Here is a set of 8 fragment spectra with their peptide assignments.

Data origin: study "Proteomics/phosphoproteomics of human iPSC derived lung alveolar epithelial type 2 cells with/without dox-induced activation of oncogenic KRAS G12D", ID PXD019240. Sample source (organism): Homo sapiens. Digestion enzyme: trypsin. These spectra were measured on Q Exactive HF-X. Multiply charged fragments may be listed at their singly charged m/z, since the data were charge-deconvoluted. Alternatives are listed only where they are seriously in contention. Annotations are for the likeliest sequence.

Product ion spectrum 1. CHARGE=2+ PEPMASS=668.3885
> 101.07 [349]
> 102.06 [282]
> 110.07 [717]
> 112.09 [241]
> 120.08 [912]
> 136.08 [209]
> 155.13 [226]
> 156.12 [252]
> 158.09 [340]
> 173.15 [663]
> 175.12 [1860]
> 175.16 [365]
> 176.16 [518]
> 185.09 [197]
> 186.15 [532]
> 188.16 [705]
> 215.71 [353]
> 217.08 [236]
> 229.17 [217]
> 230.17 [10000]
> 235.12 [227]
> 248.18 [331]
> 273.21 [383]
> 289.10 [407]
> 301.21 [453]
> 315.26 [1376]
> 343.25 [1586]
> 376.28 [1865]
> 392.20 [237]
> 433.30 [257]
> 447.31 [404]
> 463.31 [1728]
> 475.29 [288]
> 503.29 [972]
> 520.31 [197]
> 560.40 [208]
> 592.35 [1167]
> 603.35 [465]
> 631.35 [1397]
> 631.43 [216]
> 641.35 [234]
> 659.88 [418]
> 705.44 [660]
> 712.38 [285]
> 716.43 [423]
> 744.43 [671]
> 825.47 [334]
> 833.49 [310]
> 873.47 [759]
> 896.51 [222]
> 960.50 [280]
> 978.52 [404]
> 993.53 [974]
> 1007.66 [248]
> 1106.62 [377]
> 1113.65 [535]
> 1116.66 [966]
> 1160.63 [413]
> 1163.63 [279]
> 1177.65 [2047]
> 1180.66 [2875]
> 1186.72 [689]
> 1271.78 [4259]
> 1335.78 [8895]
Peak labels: y1 +K[+229.1629] = 376.28, y2 +S = 463.31, y3 +E = 592.35, y4 +I = 705.44, y5 +Q = 833.49, y6 +C[+57.0215] = 993.53, b1 +[+229.1629]-L = 343.25, b2 +C[+57.0215] = 503.29, b3 +Q = 631.35, b4 +I = 744.43, b5 +E = 873.47, b6 +S = 960.50, a1 = 315.26, a2 = 475.29, a3 = 603.35, a4 = 716.43, parent-NH3++ = 659.88, parent = 1335.78, imm Q = 101.07, imm E = 102.06, intact tag = 230.17
Top candidate: [+229.1629]-LC[+57.0215]QIESK[+229.1629]
P(correct): 99%
PTMs: a TMT 6/10/11-plex tag on the N-terminus, carbamidomethylation on C2 and a TMT 6/10/11-plex tag on K7 | Calculated monoisotopic mass: 1334.7634 Da | Cleavages seen: 6 of 6

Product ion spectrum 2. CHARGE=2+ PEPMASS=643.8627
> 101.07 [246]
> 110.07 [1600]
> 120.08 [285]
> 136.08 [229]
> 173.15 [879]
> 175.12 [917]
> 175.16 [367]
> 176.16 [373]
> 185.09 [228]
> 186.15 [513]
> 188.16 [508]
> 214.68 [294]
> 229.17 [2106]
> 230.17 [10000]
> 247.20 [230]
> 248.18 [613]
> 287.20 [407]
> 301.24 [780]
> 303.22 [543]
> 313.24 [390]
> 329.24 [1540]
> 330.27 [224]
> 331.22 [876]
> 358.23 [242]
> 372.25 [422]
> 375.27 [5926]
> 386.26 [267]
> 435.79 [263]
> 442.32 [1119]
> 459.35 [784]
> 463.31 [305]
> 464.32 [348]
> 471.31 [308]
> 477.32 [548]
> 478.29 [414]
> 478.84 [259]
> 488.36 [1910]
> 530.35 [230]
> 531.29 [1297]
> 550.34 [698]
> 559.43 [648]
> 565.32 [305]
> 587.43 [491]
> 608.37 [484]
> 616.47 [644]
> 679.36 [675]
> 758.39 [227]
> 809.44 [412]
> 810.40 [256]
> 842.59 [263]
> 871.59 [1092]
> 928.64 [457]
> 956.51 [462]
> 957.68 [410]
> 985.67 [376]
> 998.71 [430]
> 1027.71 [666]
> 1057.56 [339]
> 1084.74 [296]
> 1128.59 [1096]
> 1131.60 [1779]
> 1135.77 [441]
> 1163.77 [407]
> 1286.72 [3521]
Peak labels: y2 +TK[+229.1629] = 477.32, y3 +M = 608.37, y5 +SN = 809.44, y6 +F = 956.51, b1 +[+229.1629]-T = 331.22, b2 +F = 478.29, b3 +S = 565.32, b4 +N = 679.36, b5 +M = 810.40, a1 = 303.22, parent = 1286.72, imm F = 120.08, intact tag = 230.17
Top candidate: [+229.1629]-TFSNMTK[+229.1629]
P(correct): 90%
PTMs: a TMT 6/10/11-plex tag on the N-terminus and a TMT 6/10/11-plex tag on K7 | Calculated monoisotopic mass: 1285.7106 Da | Cleavages seen: 5 of 6

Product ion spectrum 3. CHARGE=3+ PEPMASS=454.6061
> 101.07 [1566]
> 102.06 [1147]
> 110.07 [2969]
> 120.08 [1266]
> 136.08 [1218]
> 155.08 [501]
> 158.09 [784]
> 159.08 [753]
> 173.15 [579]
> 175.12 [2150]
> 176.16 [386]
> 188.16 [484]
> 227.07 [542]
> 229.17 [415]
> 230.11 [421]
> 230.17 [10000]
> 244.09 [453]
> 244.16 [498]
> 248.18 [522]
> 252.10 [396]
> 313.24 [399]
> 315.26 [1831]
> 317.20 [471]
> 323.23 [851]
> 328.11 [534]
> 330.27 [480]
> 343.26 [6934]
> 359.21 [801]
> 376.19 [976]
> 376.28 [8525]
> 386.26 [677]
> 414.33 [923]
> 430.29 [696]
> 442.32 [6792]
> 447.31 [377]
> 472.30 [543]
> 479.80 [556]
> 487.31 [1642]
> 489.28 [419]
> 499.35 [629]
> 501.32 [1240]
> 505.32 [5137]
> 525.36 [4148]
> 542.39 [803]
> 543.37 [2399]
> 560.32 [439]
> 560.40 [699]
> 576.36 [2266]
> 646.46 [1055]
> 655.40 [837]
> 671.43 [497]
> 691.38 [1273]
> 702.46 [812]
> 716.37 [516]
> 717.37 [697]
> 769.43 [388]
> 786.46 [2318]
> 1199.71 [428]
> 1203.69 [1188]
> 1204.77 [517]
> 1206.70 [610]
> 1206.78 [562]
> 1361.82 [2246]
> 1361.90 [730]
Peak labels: y1 +K[+229.1629] = 376.28, y2 +E = 505.32, y3 +A = 576.36, y4 +D = 691.38, b1 +[+229.1629]-L = 343.26, b2 +V = 442.32, b3 +T = 543.37, b4 +Q = 671.43, b5 +D = 786.46, y2-H2O = 487.31, y2-H2O++ = 244.16, b3-H2O = 525.36, b5-NH3 = 769.43, a1 = 315.26, a2 = 414.33, internal-TQ = 230.11, internal-QD = 244.09, imm Q = 101.07, imm E = 102.06, intact tag = 230.17
Top candidate: [+229.1629]-LVTQDAEK[+229.1629]
P(correct): 99%
PTMs: a TMT 6/10/11-plex tag on the N-terminus and a TMT 6/10/11-plex tag on K8 | Calculated monoisotopic mass: 1360.7968 Da | Cleavages seen: 7 of 7

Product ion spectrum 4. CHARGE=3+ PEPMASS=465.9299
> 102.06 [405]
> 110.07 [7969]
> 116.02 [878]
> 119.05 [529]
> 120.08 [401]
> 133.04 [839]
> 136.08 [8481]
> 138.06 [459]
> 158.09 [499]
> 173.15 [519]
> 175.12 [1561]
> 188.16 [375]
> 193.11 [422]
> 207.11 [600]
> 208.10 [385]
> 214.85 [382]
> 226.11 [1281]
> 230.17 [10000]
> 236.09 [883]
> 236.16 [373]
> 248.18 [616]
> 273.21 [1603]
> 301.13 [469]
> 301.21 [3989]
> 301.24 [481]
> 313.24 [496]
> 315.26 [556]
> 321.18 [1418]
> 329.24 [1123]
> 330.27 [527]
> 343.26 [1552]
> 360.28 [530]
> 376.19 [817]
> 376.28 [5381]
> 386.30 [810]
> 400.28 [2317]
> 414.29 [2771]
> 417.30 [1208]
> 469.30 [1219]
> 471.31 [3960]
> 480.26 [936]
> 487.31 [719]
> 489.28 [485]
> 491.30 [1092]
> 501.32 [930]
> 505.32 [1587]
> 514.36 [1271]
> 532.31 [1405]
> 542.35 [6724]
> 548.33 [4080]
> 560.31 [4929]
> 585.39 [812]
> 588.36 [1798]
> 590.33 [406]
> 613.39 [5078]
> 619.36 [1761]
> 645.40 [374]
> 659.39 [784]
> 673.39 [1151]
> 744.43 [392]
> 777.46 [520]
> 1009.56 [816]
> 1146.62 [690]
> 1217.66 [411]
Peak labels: y1 +K[+229.1629] = 376.28, y2 +E = 505.32, b1 +[+229.1629]-V = 329.24, b2 +A = 400.28, b3 +C[+57.0215] = 560.31, b4 +I = 673.39, b5 +A = 744.43, y2-H2O = 487.31, y3-CH4SO = 588.36, y4-CH4SO = 659.39, a1 = 301.24, a3 = 532.31, a4 = 645.40, imm E = 102.06, imm C(cam) = 133.04, intact tag = 230.17
Top candidate: [+229.1629]-VAC[+57.0215]IAM[+15.9949]EK[+229.1629]
P(correct): 99%
PTMs: a TMT 6/10/11-plex tag on the N-terminus, carbamidomethylation on C3, oxidation on M6 and a TMT 6/10/11-plex tag on K8 | Calculated monoisotopic mass: 1394.7667 Da | Cleavages seen: 7 of 7

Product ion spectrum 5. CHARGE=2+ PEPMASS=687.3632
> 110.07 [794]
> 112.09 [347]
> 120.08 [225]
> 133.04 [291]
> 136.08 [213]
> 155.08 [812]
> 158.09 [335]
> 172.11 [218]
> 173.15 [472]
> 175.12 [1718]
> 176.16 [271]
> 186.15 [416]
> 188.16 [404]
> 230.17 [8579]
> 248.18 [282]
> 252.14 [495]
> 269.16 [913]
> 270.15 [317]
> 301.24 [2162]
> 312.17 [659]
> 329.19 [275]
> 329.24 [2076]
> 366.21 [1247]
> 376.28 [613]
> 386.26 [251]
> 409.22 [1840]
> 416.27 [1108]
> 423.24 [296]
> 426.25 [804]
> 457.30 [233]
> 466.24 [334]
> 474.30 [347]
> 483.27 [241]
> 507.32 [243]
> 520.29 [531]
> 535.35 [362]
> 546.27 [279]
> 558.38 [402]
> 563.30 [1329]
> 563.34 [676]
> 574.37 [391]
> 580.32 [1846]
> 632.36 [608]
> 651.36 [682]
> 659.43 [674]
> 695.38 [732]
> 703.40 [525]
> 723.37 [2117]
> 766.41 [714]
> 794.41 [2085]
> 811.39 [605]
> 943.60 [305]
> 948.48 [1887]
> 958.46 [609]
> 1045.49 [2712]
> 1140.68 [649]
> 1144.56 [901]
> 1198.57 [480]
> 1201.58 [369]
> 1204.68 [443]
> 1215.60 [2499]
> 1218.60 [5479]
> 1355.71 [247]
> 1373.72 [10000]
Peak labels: y1 +R = 175.12, y3 +PG = 329.19, y4 +P = 426.25, y5 +G = 483.27, y6 +P = 580.32, y7 +A = 651.36, y8 +C[+57.0215] = 811.39, y9 +F = 958.46, y10 +S = 1045.49, b1 +[+229.1629]-V = 329.24, b2 +S = 416.27, b3 +F = 563.34, b4 +C[+57.0215] = 723.37, b5 +A = 794.41, b7 +PG = 948.48, y1-NH3 = 158.09, y3-NH3 = 312.17, y4-NH3 = 409.22, y5-NH3 = 466.24, y6-NH3 = 563.30, a1 = 301.24, a3 = 535.35, a4 = 695.38, a5 = 766.41, parent = 1373.72, internal-PGP = 252.14, imm R-NH3 = 112.09, imm F = 120.08, imm C(cam) = 133.04, intact tag = 230.17
Top candidate: [+229.1629]-VSFC[+57.0215]APGPPGR
P(correct): 99%
PTMs: a TMT 6/10/11-plex tag on the N-terminus and carbamidomethylation on C4 | Calculated monoisotopic mass: 1372.7124 Da | Cleavages seen: 9 of 10

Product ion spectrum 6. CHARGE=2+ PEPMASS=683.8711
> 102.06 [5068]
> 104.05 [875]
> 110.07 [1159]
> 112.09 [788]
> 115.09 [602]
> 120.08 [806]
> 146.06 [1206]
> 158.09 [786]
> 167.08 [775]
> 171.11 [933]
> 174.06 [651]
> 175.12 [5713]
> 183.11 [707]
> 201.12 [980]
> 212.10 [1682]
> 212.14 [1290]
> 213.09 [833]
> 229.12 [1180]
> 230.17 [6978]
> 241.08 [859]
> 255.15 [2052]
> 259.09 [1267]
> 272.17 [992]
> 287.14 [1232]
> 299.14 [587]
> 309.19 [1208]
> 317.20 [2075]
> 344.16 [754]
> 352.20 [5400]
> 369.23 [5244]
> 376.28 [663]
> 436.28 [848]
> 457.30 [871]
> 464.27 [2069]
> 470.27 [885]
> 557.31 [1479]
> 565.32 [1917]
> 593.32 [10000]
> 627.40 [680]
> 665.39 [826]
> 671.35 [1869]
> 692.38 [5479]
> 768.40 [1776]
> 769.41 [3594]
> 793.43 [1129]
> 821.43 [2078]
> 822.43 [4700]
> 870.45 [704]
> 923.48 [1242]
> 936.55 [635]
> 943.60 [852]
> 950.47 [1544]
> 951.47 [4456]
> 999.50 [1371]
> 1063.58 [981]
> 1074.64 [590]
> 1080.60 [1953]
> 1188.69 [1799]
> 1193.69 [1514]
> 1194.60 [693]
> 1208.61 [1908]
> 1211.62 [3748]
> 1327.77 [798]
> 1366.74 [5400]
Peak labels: y1 +R = 175.12, y6 = 936.55, y8 +GS = 1080.60, y9 +L = 1193.69, b1 +[+42.0106]-M = 174.06, b2 +L = 287.14, b3 +G = 344.16, b8 = 1063.58, y1-NH3 = 158.09, a1 = 146.06, parent = 1366.74, imm E = 102.06, imm M = 104.05, imm R-NH3 = 112.09, imm F = 120.08, intact tag = 230.17
Top candidate: [+42.0106]-MLGSGFK[+229.1629]AER
P(correct): 90%
PTMs: acetylation on the N-terminus and a TMT 6/10/11-plex tag on K7 | Calculated monoisotopic mass: 1365.7278 Da | Cleavages seen: 6 of 9

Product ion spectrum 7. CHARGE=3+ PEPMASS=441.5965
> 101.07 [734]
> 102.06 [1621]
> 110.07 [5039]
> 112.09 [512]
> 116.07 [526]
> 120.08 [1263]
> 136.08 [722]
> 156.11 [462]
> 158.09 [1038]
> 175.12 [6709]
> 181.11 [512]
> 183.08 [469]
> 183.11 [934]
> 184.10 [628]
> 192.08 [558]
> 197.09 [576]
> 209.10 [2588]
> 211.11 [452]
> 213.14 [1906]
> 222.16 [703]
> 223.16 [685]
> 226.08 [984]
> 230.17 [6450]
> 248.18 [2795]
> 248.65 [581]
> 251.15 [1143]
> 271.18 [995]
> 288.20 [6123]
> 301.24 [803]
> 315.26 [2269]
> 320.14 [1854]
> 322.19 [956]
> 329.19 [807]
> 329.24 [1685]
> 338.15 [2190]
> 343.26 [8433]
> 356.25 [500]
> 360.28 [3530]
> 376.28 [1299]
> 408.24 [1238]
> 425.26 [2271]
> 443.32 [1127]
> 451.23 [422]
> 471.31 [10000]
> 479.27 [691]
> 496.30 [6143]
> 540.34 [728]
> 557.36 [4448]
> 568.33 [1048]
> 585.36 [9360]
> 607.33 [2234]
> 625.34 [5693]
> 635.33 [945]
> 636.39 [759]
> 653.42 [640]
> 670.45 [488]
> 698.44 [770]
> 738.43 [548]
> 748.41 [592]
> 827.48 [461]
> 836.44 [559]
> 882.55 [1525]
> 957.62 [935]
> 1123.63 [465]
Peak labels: y1 +R = 175.12, y2 +L = 288.20, y3 +H = 425.26, y3++ = 213.14, y4 +A = 496.30, y4++ = 248.65, y5 +E = 625.34, y6 +I = 738.43, b1 +[+229.1629]-L = 343.26, b2 +Q = 471.31, b3 +N = 585.36, b4 +I = 698.44, b5 +E = 827.48, y1-NH3 = 158.09, y2-NH3 = 271.18, y3-NH3 = 408.24, y4-NH3 = 479.27, y5-H2O = 607.33, b3-NH3 = 568.33, a1 = 315.26, a2 = 443.32, a4 = 670.45, internal-AH-CO = 181.11, internal-AH = 209.10, internal-HL-CO = 223.16, internal-HL = 251.15, internal-EAH-H2O = 320.14, internal-AHL = 322.19, internal-EAH = 338.15, internal-IEAH = 451.23, imm Q = 101.07, imm E = 102.06, imm H = 110.07, imm R-NH3 = 112.09, intact tag = 230.17
Top candidate: [+229.1629]-LQNIEAHLR
P(correct): 99%
PTMs: a TMT 6/10/11-plex tag on the N-terminus | Calculated monoisotopic mass: 1321.7669 Da | Cleavages seen: 8 of 8

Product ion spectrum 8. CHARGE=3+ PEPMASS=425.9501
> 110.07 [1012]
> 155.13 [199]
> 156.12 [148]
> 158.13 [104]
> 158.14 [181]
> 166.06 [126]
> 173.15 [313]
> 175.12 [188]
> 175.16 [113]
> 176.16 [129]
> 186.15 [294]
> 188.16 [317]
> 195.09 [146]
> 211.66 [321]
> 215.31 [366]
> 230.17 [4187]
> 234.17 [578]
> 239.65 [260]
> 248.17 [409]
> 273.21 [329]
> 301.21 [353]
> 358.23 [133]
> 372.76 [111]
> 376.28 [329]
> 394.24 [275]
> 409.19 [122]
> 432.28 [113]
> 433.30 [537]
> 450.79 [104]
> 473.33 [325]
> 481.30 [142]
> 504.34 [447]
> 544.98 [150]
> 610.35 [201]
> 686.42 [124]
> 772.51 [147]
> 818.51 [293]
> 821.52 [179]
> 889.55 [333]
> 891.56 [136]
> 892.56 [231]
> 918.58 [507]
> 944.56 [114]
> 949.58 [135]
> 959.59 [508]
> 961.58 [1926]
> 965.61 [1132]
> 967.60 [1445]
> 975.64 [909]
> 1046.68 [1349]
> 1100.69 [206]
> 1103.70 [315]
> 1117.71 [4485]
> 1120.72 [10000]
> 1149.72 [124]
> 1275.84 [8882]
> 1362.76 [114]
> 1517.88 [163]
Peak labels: y1 +K[+229.1629] = 376.28, y2 +G = 433.30, y3 +A = 504.34, y6 +GGK[+229.1629] = 975.64, b1 +[+229.1629]-A = 301.21, b2 +G = 358.23, b4 +GK[+229.1629] = 772.51, b6++ +AG = 450.79, a1 = 273.21, parent = 1275.84, intact tag = 230.17
Top candidate: [+229.1629]-AGGK[+229.1629]AGK[+229.1629]
P(correct): 90%
PTMs: a TMT 6/10/11-plex tag on the N-terminus, a TMT 6/10/11-plex tag on K4 and a TMT 6/10/11-plex tag on K7 | Calculated monoisotopic mass: 1274.8279 Da | Cleavages seen: 5 of 6